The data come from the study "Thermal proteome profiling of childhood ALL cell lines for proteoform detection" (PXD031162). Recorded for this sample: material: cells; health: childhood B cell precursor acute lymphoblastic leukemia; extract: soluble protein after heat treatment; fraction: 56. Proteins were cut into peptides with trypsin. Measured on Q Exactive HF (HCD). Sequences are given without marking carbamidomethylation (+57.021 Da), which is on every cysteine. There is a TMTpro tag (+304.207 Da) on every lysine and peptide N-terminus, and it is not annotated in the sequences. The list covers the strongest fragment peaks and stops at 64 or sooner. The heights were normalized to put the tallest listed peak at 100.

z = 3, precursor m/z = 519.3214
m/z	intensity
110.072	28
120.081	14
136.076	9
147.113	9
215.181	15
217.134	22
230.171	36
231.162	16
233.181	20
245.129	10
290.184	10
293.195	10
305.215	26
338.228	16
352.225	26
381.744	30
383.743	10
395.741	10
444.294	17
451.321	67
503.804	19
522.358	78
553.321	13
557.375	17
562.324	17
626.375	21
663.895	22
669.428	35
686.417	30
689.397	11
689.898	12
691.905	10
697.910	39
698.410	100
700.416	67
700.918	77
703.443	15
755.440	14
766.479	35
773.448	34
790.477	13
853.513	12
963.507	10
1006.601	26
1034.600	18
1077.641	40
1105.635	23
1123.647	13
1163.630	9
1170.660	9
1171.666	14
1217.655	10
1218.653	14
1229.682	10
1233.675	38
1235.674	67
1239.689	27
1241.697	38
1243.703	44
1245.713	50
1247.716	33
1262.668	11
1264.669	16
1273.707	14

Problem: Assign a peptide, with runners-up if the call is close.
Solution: RIESPFAK
How sure: 99%
Lower-ranked matches: -

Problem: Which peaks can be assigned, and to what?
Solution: {"y_2": 522.358, "y_1": 451.321, "a_7": 1077.641, "y_4": 766.479, "y_3": 669.428, "b_4-NH3": 773.448, "b_3-NH3": 686.417, "whole tag": 305.215, "b_3^2": 352.225, "a_6": 1006.601, "b_7": 1105.635, "b_6": 1034.600, "b_2-NH3": 557.375, "b_1^2": 231.162, "b_3": 703.443, "Imm-F": 120.081, "b_7^2": 553.321, "b_4": 790.477, "y_5": 853.513, "y_4^2": 383.743, "b_4^2": 395.741}

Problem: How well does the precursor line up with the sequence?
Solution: The m/z should be 519.3199 in theory, so the error is +2.9 ppm.